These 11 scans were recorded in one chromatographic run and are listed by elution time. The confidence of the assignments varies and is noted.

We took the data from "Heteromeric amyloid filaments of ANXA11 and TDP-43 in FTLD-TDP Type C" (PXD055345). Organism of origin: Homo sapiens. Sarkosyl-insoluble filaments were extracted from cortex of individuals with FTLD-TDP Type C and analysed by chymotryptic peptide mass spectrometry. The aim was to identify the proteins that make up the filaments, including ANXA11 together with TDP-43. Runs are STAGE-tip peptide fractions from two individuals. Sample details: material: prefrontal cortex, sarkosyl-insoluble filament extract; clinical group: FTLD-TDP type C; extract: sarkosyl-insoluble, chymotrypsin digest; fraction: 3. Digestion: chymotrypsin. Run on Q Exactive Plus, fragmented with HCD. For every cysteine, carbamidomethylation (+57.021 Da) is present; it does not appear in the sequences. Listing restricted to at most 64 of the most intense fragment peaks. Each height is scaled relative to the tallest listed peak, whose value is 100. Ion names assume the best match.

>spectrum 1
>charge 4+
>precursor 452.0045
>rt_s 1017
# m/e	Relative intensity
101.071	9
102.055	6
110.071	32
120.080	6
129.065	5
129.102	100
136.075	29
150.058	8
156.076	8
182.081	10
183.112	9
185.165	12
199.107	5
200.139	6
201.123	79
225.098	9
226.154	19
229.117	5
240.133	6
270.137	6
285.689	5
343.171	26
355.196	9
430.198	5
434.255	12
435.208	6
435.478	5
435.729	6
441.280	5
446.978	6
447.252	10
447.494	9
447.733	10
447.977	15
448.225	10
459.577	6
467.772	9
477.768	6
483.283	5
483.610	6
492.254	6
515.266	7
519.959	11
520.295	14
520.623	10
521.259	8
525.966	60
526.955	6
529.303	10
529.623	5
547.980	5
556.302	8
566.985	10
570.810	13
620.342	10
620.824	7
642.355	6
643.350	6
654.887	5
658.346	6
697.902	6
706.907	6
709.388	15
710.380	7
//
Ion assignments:
  182.08 y1
  199.11 y3^2
  709.39 y6
  355.20 y6^2
  467.77 y8^2
  525.97 y13^3
  229.12 b2
  435.73 b7^2
  201.12 a2
  447.25 parent-H2O^4
  447.49 parent-NH3^4
  441.28 int. KPKS
  102.06 E immonium
  136.08 Y immonium
Candidate sequences:
1. DIEERKVPKPKSKSY with an M+1 precursor (prob. 70%)
2. none of these (prob. 30%)

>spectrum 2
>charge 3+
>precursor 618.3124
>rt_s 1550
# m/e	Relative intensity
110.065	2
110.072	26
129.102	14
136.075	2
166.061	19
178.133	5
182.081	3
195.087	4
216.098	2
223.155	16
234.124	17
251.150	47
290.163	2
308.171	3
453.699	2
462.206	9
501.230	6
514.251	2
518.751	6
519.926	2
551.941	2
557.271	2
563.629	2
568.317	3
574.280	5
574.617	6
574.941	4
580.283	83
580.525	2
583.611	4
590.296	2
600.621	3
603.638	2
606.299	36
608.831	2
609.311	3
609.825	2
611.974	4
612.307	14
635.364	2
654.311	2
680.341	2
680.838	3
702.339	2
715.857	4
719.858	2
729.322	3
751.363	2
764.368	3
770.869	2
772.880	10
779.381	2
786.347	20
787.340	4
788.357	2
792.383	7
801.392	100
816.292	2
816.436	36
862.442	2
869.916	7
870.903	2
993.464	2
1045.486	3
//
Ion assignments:
  182.08 y1
  816.44 y6
  680.34 y12^2
  715.86 y13^2
  772.88 y14^2
  801.39 y15^2
  869.92 y16^2
  580.28 y16^3
  251.15 b2
  308.17 b3
  518.75 b11^2
  779.38 b15^2
  514.25 y9-H2O^2
  764.37 y14-NH3^2
  792.38 y15-H2O^2
  290.16 b3-H2O
  770.87 b15-NH3^2
  223.16 a2
  611.97 parent-H2O^3
  612.31 parent-NH3^3
  195.09 int. HG
  110.07 H immonium
  136.08 Y immonium
  680.84 y12^2 M+1
Candidate sequences:
1. LHGNAGTRGGDHRVELY with an M+1 precursor (prob. 99%)
PTMs: none
Bonds covered: 8 of 16
Protein match: Lysophosphatidylserine lipase ABHD12 (ABHD12, Q8N2K0)
Protein positions: 174-190
Order not fixed by the main ion series: G6-D11, H12-E15

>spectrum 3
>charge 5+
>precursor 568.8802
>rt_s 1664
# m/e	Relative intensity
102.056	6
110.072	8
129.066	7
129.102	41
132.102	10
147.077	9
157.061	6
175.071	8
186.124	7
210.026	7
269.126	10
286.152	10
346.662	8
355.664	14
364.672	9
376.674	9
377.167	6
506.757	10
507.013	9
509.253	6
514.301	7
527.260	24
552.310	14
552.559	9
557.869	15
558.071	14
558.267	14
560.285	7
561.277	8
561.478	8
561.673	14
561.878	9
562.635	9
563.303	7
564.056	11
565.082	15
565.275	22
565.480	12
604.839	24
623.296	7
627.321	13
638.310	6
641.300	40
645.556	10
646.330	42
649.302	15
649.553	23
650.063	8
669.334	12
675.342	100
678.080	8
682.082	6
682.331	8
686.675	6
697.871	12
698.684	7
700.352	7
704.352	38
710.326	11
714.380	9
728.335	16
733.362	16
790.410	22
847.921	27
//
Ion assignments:
  132.10 y1
  604.84 y10^2
  697.87 y12^2
  790.41 y14^2
  847.92 y15^2
  627.32 y17^3
  646.33 y18^3
  675.34 y19^3
  704.35 y20^3
  733.36 y21^3
  286.15 b2
  527.26 b5
  641.30 b6
  728.34 b7
  364.67 b7^2
  269.13 b2-NH3
  509.25 b5-H2O
  623.30 b6-H2O
  710.33 b7-H2O
  355.66 b7-H2O^2
  102.06 a1
  147.08 int. SS-CO
  157.06 int. SS-H2O
  175.07 int. SS
  186.12 int. GK
  110.07 H immonium
Candidate sequences:
1. ERPSGNSSSGGKN(deam)GQGEPARVRCSHLL with an M+2 precursor (prob. 90%)
PTMs: deamidation on N13
Bonds covered: 12 of 26
Protein match: Peptidyl-prolyl cis-trans isomerase NIMA-interacting 1 (PIN1, Q13526)
Protein positions: 35-61
Order not fixed by the main ion series: E1-R2, P3-G5, G11-K12, G14-Q15, G16-E17, P18-L26

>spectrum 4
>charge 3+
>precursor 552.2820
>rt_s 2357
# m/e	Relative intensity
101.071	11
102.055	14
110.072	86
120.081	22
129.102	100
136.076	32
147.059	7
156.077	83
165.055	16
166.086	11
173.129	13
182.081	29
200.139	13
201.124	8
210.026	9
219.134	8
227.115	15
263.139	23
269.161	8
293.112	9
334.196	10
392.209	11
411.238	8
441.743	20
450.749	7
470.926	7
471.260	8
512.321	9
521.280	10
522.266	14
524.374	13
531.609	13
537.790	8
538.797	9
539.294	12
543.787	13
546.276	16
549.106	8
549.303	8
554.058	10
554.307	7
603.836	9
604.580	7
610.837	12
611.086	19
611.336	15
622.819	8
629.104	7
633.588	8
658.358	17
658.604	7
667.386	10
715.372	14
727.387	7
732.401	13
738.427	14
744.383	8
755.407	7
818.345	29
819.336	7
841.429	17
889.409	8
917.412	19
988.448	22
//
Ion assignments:
  156.08 y1
  227.12 y2
  411.24 y4
  539.29 y5
  667.39 y6
  334.20 y6^2
  738.43 y7
  470.93 y14^3
  818.35 b8
  917.41 b9
  988.45 b10
  522.27 y5-NH3
  102.06 a1
  546.28 parent-H2O^3
  101.07 Q immonium
  110.07 H immonium
  471.26 y14^3 M+1
Candidate sequences:
1. EDMGRSAAVAKQALAH (prob. 90%)
PTMs: none
Bonds covered: 8 of 15
Protein match: Aconitate hydratase, mitochondrial (ACO2, Q99798)
Protein positions: 391-406
Order not fixed by the main ion series: E1-D2, M3-A8, A13-L14

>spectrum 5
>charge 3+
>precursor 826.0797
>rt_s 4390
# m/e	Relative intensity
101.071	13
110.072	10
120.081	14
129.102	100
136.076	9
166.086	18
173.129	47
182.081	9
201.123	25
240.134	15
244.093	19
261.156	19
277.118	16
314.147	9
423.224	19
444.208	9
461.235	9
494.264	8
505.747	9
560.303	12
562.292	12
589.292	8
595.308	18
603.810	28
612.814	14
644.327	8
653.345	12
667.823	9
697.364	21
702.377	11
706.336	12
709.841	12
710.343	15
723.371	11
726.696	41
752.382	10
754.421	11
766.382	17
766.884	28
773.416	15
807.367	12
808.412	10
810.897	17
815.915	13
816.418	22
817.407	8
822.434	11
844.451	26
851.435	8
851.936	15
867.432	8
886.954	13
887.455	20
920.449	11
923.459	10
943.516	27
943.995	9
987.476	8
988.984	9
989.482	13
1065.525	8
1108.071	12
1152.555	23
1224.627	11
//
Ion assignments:
  166.09 y1
  423.22 y3
  494.26 y4
  595.31 y5
  723.37 y6
  822.43 y7
  1065.53 y9
  1152.56 y10
  923.46 b8
  505.75 b9^2
  562.29 b10^2
  1224.63 b11
  612.81 b11^2
  277.12 y2-H2O
  706.34 y6-NH3
  667.82 y12-H2O^2
  603.81 b11-H2O^2
  653.35 b12-H2O^2
  697.36 b13-NH3^2
  444.21 int. IQDS
  101.07 Q immonium
  110.07 H immonium
  120.08 F immonium
Candidate sequences:
1. VSHKDIQDSLTVSNEVQTAKEF with an M+1 precursor (prob. 85%)
2. none of these (prob. 15%)
PTMs: none
Bonds covered: 12 of 21
Protein match: F-actin-capping protein subunit alpha-2 (CAPZA2, P47755)
Protein positions: 207-228
Order not fixed by the main ion series: V1-D8, N14-E15, K20-E21

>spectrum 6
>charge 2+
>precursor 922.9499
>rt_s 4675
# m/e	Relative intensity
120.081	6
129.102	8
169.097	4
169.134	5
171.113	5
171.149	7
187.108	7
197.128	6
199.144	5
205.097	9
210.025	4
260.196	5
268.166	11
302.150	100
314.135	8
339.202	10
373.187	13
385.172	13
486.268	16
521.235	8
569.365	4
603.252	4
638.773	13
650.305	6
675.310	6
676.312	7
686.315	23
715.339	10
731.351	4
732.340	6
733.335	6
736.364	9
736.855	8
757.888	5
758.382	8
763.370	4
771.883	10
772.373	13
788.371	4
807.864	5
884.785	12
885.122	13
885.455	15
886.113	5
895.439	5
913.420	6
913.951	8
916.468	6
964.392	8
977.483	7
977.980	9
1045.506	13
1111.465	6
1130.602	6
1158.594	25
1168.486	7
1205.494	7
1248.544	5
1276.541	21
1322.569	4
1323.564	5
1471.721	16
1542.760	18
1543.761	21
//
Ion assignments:
  205.10 y1
  302.15 y2
  373.19 y3
  686.32 y6
  486.27 b4
  731.35 b6
  788.37 b7
  916.47 b8
  1045.51 b9
  1158.59 b10
  1471.72 b13
  736.36 b13^2
  1542.76 b14
  771.88 b14^2
  763.37 b14-NH3^2
  1130.60 a10
  169.10 int. AP
  314.14 int. PTD
  385.17 int. PTDA
  1543.76 b14 M+1
Candidate sequences:
1. RTIDNMGKEIPTDAPW with an M+1 precursor (prob. 90%)
PTMs: none
Bonds covered: 9 of 15
Protein match: Amine oxidase [flavin-containing] A (MAOA, P21397)
Protein positions: 129-144
Order not fixed by the main ion series: R1-D4, N5-M6, P11-D13

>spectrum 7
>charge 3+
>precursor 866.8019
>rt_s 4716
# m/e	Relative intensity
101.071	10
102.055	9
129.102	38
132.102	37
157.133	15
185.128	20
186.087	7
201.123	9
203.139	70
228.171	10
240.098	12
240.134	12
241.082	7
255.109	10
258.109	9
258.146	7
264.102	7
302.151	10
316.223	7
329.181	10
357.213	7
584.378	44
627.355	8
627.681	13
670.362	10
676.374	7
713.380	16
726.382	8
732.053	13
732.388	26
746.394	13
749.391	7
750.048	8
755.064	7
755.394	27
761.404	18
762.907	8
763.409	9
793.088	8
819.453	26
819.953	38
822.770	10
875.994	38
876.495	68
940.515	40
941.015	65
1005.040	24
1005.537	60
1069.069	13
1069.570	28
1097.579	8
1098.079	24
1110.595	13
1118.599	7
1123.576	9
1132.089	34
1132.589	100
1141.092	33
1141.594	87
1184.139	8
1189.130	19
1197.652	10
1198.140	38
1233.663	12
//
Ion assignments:
  132.10 y1
  203.14 y2
  316.22 y3
  228.17 b2
  584.38 b5
  762.91 b14^2
  819.45 b15^2
  875.99 b16^2
  940.52 b17^2
  1005.04 b18^2
  1069.07 b19^2
  1097.58 b20^2
  1141.09 b21^2
  185.13 y2-H2O
  1132.09 b21-H2O^2
  1132.59 b21-NH3^2
  1189.13 b22-NH3^2
  240.13 int. GSI-H2O
  258.15 int. GSI
  329.18 int. GSIA
  357.21 int. KLD
  101.07 Q immonium
  102.06 E immonium
  763.41 b14^2 M+1
  819.95 b15^2 M+1
  876.50 b16^2 M+1
  941.02 b17^2 M+1
  1005.54 b18^2 M+1
  1069.57 b19^2 M+1
  1098.08 b20^2 M+1
  1141.59 b21^2 M+1
Candidate sequences:
1. VKKLDPAQSASRENLLEEQGSIAL with an M+2 precursor (prob. 85%)
2. VKKLDPAQSASRENLLEEQ(deam)GSIAL with an M+1 precursor (prob. 10%)
Deamidation and a 13C precursor both add about 1 Da.
PTMs: none
Bonds covered: 12 of 23
Protein match: Spectrin alpha chain, non-erythrocytic 1 (SPTAN1, Q13813)
Protein positions: 1021-1044
Order not fixed by the main ion series: V1-K2, K3-D5, P6-N14

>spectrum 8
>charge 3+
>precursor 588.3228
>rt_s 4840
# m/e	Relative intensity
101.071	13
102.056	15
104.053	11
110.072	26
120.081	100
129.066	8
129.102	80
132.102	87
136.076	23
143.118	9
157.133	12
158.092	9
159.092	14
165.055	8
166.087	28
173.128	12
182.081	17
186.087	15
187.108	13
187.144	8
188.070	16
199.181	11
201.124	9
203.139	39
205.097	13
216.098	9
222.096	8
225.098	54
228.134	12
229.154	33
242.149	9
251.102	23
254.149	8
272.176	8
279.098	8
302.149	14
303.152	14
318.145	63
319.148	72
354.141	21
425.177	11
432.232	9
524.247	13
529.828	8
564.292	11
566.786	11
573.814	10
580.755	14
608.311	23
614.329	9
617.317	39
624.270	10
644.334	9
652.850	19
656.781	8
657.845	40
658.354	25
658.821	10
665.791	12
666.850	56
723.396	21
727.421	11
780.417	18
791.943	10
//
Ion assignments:
  132.10 y1
  203.14 y2
  225.10 b2
  354.14 b3
  425.18 b4
  524.25 b5
  566.79 b10^2
  617.32 b11^2
  666.85 b12^2
  723.40 b13^2
  780.42 b14^2
  608.31 b11-H2O^2
  657.85 b12-H2O^2
  102.06 E immonium
  110.07 H immonium
Candidate sequences:
1. SHEAVKTHIETVINAL with an M+1 precursor (prob. 99%)
PTMs: none
Bonds covered: 10 of 15
Protein match: AP-2 complex subunit alpha-2 (AP2A2, O94973)
Protein positions: 361-376
Order not fixed by the main ion series: S1-H2, K6-E10

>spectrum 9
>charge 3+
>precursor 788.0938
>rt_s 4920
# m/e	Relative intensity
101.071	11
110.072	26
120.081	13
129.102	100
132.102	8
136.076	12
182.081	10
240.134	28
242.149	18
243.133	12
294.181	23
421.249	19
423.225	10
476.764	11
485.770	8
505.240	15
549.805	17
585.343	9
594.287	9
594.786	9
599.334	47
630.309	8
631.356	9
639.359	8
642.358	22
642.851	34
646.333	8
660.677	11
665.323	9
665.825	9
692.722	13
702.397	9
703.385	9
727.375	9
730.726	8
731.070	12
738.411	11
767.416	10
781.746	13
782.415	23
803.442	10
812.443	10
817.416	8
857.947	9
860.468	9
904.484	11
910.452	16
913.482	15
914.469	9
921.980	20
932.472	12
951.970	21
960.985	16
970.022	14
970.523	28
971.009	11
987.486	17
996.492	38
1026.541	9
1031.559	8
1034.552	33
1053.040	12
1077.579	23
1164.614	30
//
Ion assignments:
  294.18 y2
  423.23 y3
  738.41 y6
  1077.58 y9
  1164.61 y10
  860.47 y15^2
  642.36 b5
  421.25 b7^2
  970.52 b8
  485.77 b8^2
  549.81 b9^2
  599.33 b10^2
  642.85 b11^2
  812.44 b14^2
  913.48 b16^2
  970.02 b17^2
  1034.55 b18^2
  476.76 b8-H2O^2
  803.44 b14-H2O^2
  904.48 b16-H2O^2
  781.75 parent-H2O^3
  101.07 Q immonium
  120.08 F immonium
Candidate sequences:
1. REIKDAKEQVSPLETTLEKF with an M+1 precursor (prob. 99%)
PTMs: none
Bonds covered: 10 of 19
Protein match: DNA repair protein RAD50 (RAD50, Q92878)
Protein positions: 903-922
Order not fixed by the main ion series: R1-D5, A6-K7, P12-E14, K19-F20

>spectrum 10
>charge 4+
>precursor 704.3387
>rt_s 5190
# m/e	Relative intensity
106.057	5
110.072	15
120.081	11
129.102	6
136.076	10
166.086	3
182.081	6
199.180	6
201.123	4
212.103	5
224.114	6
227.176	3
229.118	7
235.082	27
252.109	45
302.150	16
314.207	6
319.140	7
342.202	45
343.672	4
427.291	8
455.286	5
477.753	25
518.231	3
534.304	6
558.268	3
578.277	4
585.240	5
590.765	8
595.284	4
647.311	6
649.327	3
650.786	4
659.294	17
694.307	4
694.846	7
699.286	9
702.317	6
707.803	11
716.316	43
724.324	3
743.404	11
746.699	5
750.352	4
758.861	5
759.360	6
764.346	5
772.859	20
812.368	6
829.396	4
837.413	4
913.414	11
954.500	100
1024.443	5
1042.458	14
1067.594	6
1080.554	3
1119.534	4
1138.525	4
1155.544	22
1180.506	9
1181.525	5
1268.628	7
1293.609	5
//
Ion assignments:
  182.08 y1
  319.14 y2
  585.24 y4
  699.29 y5
  812.37 y6
  913.41 y7
  1042.46 y8
  1155.54 y9
  578.28 y9^2
  1268.63 y10
  252.11 b2
  343.67 b6^2
  558.27 b10^2
  659.29 b12^2
  716.32 b13^2
  772.86 b14^2
  829.40 b15^2
  1024.44 y8-H2O
  1138.53 y9-NH3
  235.08 b2-NH3
  650.79 b12-NH3^2
  707.80 b13-NH3^2
  764.35 b14-NH3^2
  224.11 a2
  199.18 int. II-CO
  201.12 int. VT
  227.18 int. II
  534.30 int. PVTHV
  649.33 int. PVTHVD
  110.07 H immonium
  136.08 Y immonium
Candidate sequences:
1. NHPVTHVDQSSDNIIIETLNHEHY with an M+2 precursor (prob. 99%)
PTMs: none
Bonds covered: 14 of 23
Protein match: Amine oxidase [flavin-containing] A (MAOA, P21397)
Protein positions: 241-264
Order not fixed by the main ion series: N1-H2, P3-H6, V7-S10, S11-D12, H21-E22

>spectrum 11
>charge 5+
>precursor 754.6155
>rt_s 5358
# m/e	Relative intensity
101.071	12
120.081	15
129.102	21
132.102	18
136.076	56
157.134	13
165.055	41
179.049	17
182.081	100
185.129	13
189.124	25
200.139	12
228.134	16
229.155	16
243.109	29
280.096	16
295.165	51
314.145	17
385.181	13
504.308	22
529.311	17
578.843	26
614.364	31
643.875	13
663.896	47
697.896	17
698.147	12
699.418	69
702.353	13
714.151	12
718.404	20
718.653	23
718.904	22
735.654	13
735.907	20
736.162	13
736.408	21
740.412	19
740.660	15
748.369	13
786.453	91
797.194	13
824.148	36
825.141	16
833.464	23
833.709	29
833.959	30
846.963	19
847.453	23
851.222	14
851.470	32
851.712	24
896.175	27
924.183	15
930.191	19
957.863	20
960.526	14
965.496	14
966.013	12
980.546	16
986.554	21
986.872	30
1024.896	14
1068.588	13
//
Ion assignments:
  182.08 y1
  295.17 y2
  702.35 b7
  529.31 b10^2
  578.84 b11^2
  614.36 b12^2
  663.90 b13^2
  699.42 b14^2
  504.31 b15^3
  786.45 b23^3
  824.15 b24^3
  896.18 b26^3
  314.15 int. NQA
  385.18 int. NQAA
  101.07 Q immonium
  136.08 Y immonium
Candidate sequences:
1. GGKRTSDKVKVAVAIPNRPPDAVLTDTTSLNQAALY with an M+2 precursor (prob. 85%)
2. none of these (prob. 15%)
PTMs: none
Bonds covered: 12 of 35
Protein match: Peroxisomal multifunctional enzyme type 2 (HSD17B4, P51659)
Protein positions: 470-505
Order not fixed by the main ion series: G1-D7, K8-K10, P16-V23, T25-D26, T27-A34